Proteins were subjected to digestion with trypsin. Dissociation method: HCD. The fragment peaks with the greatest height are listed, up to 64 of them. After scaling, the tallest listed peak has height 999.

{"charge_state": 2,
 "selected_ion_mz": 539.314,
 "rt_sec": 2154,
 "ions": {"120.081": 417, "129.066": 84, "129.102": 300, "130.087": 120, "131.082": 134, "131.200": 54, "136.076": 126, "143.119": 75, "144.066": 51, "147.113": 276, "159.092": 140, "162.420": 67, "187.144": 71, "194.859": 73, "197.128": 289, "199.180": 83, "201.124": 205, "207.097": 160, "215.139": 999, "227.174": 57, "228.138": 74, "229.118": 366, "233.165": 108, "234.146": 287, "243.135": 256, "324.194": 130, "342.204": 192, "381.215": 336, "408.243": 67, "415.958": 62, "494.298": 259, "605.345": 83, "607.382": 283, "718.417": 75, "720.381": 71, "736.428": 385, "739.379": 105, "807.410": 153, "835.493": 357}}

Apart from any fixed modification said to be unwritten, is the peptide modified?
The answer is no.

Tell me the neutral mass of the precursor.
Applying (m/z − 1.00728) × 2 yields 1076.613 Da.

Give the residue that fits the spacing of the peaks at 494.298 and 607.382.
Measured gap 113.084 versus residue mass 113.084: a match to leucine or isoleucine (L/I).

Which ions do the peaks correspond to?
147.113 y1 +K, 234.146 y2 +S, 381.215 y3 +F, 494.298 y4 +L, 607.382 y5 +I, 736.428 y6 +E, 835.493 y7 +V, 243.135 b2 +EI, 342.204 b3 +V, 129.102 y1-H2O, 130.087 y1-NH3, 718.417 y6-H2O, 324.194 b3-H2O, 215.139 a2, 199.180 internal IL-CO, 201.124 internal VE-CO, 227.174 internal IL, 229.118 internal VE, 120.081 imm(F)

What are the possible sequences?
EIVEILFSK
Estimated confidence: high

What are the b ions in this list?
b2 and b3.

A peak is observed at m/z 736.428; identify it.
The peak at m/z 736.428 is the ion y6, which here means the last 6 residues (EILFSK), charge 1+.